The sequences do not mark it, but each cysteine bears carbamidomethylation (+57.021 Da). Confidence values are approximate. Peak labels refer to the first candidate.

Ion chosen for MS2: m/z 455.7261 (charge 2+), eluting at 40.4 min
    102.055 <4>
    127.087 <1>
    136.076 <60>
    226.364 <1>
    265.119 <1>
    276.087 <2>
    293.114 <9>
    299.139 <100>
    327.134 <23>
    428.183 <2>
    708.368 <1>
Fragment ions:
708.368,y6
ID: AMFTN(deam)GLR, 0.45

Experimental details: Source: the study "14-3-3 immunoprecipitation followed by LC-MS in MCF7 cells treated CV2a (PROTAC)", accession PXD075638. The biological source of the sample is Homo sapiens. Digested with trypsin. Instrument: Orbitrap Exploris 480 (fragmentation by HCD).